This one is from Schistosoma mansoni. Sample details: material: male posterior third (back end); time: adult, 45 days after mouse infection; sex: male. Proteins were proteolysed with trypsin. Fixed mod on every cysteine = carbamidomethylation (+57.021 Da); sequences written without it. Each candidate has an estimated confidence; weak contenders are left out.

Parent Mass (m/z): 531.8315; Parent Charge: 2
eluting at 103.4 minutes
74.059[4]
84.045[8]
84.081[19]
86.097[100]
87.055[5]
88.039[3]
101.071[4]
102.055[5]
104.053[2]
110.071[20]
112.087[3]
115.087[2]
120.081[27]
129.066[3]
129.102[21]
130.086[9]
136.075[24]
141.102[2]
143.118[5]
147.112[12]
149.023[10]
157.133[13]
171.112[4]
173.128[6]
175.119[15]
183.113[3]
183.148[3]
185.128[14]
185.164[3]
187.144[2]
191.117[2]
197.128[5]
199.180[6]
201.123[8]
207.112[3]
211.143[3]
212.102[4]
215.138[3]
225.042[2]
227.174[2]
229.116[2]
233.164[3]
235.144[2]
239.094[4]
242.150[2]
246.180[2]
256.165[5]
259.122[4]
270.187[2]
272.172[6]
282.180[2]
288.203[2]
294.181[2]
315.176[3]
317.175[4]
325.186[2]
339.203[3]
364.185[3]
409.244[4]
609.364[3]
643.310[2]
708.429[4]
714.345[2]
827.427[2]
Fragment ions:
147.112: y1 +K
246.180: y2 +V
409.244: y3 +Y
609.364: y5 +SI
708.429: y6 +V
185.128: b2 +LA
256.165: b3 +A
129.102: y1-H2O
130.086: y1-NH3
157.133: a2
143.118: internal AV-CO
171.112: internal AV
173.128: internal SI-CO
183.113: internal SI-H2O
201.123: internal SI
242.150: internal AAV
364.185: internal SIY
84.081: K-NH3 immonium
86.097: L/I immonium
136.075: Y immonium
Interpretation: LAAVVSIYVK [confident]
Modifications: none | Precursor error: -0.0 ppm | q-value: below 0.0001 | Neutral mass: 1061.648 Da | Residues whose order the peaks leave open: L1-A2, S6-I7